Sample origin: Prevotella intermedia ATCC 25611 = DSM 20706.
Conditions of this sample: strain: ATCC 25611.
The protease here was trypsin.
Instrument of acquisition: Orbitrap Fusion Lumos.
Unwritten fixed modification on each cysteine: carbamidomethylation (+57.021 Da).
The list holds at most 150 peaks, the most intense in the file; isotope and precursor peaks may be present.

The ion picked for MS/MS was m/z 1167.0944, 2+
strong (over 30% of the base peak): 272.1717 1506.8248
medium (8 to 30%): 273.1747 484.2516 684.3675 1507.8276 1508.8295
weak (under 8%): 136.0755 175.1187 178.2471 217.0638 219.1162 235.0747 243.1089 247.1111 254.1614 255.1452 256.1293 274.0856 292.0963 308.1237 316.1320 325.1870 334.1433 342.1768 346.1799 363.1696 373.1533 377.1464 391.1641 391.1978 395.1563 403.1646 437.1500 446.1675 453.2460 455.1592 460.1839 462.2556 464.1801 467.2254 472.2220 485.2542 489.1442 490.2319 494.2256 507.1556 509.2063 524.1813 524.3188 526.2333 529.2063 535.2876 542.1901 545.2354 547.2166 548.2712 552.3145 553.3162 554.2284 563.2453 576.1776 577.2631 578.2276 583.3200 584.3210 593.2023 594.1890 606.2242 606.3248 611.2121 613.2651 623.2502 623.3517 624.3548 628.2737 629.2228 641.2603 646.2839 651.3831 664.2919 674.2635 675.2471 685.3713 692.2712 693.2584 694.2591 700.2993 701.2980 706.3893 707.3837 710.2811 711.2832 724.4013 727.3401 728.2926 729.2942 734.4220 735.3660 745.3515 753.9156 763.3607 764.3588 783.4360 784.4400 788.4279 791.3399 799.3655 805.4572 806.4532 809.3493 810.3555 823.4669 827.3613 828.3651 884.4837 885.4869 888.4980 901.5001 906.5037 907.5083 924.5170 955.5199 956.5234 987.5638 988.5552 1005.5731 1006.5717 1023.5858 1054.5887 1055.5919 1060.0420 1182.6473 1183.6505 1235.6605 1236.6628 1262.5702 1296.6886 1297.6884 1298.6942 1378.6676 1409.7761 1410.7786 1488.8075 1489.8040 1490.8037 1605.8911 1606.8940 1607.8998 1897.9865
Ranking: {"VSSYGSM[+15.9949]VPLNQVATVTVPDPR": 0.99}
Mods: oxidation on M7
Cleavages seen: 15 of 21
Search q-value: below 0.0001
Protein match: Ribosome-recycling factor (frr, A0A0H5B560)
Taxon: Prevotella intermedia
Order not shown by the fragments: V1-G5, S6-M7, P19-D20
Annotation: y2 at 272.1717; y14 at 1506.8248; y14 iso1 at 1507.8276; y14 iso2 at 1508.8295; y6 at 684.3675; y4 at 484.2516; y2 iso1 at 273.1747; y9 at 955.5199; y8 at 884.4837; y10 at 1054.5887; b7-H2O at 710.2811; b7 at 728.2926; internal PLNQV at 552.3145; y12 at 1296.6886; y5 at 583.3200; y1 at 175.1187; y9 iso1 at 956.5234; y7 at 783.4360; y11 at 1182.6473; internal PLNQ at 453.2460; y15 iso1 at 1606.8940; internal GSM[+15.9949] at 292.0963; y15 at 1605.8911; b8 at 827.3613; y12 iso1 at 1297.6884; b8-CH4SO at 763.3607; internal PLNQVA at 623.3517; y2-NH3 at 255.1452; y14-NH3 at 1489.8040; b7-CH4SO at 664.2919; b8-H2O at 809.3493; y6 iso1 at 685.3713; y11 iso1 at 1183.6505; a8 at 799.3655; b3-H2O at 256.1293; y10 iso1 at 1055.5919; b7-H2O iso1 at 711.2832; y2-H2O at 254.1614; y4 iso1 at 485.2542; y8 iso1 at 885.4869; b6-H2O at 563.2453; internal PLN at 325.1870; internal SM[+15.9949] at 235.0747; internal SM[+15.9949]V at 334.1433; internal GSM[+15.9949]V at 391.1641; y7 iso1 at 784.4400; internal SSYG at 395.1563; internal PLNQV iso1 at 553.3162; y14-NH3 iso1 at 1490.8037; b7 iso1 at 729.2942; immonium Y at 136.0755; y13 iso1 at 1410.7786; y13 at 1409.7761; internal YGSM[+15.9949] at 455.1592; b8 iso1 at 828.3651; a7 at 700.2993; b8-H2O iso1 at 810.3555; internal M[+15.9949]V-CO at 219.1162; y15 iso2 at 1607.8998; y4-NH3 at 467.2254; internal SYG at 308.1237; y14-H2O at 1488.8075; b8-CH4SO iso1 at 764.3588; y14 2+ at 753.9156; internal PLNQVA iso1 at 624.3548; internal SM[+15.9949]V-H2O at 316.1320; internal GSM[+15.9949]-H2O at 274.0856; internal NQ at 243.1089; b12-NH3 at 1262.5702; y5 iso1 at 584.3210; internal M[+15.9949]V at 247.1111; b13 at 1378.6676; internal SM[+15.9949]-H2O at 217.0638; y12 iso2 at 1298.6942; internal NQV at 342.1768; b5 at 494.2256; a7 iso1 at 701.2980